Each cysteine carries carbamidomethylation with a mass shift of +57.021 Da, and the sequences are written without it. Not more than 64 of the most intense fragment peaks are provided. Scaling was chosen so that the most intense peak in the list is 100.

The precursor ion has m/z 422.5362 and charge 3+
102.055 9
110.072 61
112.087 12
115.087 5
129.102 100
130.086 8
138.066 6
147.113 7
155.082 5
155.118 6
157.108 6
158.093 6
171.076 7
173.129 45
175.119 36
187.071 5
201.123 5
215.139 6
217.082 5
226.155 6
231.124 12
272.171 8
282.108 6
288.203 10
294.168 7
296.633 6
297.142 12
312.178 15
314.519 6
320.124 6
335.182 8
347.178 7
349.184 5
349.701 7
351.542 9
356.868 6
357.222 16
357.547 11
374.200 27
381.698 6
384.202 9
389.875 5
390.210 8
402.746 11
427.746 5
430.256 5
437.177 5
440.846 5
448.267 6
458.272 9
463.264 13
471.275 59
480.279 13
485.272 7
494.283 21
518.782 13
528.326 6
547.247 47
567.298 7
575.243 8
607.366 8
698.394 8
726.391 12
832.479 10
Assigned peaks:
- 110.072: imm. H
- 112.087: imm. R-NH3
- 157.108: y1-H2O
- 158.093: y1-NH3
- 175.119: y1
- 217.082: b3^2
- 288.203: y2
- 296.633: y4^2
- 335.182: b3-H3PO4
- 357.222: y3-H3PO4
- 389.875: prec-H3PO4^3
- 437.177: y3-H2O
- 463.264: b4-H3PO4
- 494.283: y4-H3PO4
- 575.243: y4-NH3
- 607.366: y5-H3PO4
Best match: KHS[Phospho]KIHS[Phospho]IR
Probability correct: 0.99
Mods: phosphorylation on S3 and phosphorylation on S7
Chemical formula: C48H86N18O18P2
Precursor error: +2.0 ppm
Matched intensity: 27%
Cleavages seen: 4 of 8
From protein: FERM, ARHGEF and pleckstrin domain-containing protein 1 (FARP1, Q9Y4F1)
Location: 364-372
Organism: Homo sapiens

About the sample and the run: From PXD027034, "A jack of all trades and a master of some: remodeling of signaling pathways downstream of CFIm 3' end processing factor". The sample derives from Homo sapiens. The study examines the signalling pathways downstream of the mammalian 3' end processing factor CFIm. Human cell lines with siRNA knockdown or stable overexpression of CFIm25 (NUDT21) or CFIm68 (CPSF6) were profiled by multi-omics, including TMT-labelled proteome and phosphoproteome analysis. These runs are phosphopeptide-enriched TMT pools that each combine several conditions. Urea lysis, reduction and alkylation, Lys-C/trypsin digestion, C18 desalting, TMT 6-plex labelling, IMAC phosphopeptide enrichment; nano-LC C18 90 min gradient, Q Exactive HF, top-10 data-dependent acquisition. Recorded for this sample: material: cultured cells (cell line). Acquisition was done on Q Exactive HF.